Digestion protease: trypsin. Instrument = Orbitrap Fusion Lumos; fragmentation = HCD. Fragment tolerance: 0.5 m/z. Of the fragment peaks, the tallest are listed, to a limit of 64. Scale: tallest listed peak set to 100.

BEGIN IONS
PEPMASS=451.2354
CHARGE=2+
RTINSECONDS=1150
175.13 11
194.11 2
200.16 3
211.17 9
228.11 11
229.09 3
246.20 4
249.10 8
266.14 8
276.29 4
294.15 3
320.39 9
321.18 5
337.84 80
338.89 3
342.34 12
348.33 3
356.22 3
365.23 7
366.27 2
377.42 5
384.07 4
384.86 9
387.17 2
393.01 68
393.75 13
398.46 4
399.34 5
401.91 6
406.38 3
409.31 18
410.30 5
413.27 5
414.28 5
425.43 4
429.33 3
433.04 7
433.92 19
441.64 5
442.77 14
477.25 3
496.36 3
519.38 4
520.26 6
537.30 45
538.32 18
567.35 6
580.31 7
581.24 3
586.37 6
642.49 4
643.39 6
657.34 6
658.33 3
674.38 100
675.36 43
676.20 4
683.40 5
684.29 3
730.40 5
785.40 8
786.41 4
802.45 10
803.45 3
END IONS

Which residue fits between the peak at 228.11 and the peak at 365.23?
Delta = 137.12; match: histidine (H) (residue mass 137.06).

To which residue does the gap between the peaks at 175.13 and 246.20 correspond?
The two peaks differ by 71.07; this matches alanine (A), residue mass 71.04.

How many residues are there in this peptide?
Peptide length = 7 residues.

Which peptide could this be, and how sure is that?
1. VQHQYAR: 99%

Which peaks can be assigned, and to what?
674.38 [y5], 337.84 [y5++], 537.30 [y4], 675.36 [y5 iso1], 409.31 [y3], 538.32 [y4 iso1], 175.13 [y1], 228.11 [b2], 802.45 [y6], 211.17 [b2-NH3], 785.40 [y6-NH3], 365.23 [b3], 657.34 [y5-NH3], 520.26 [y4-NH3], 410.30 [y3 iso1], 246.20 [y2], 786.41 [y6-NH3 iso1], 658.33 [y5-NH3 iso1], 803.45 [y6 iso1], 200.16 [a2], 366.27 [b3 iso1]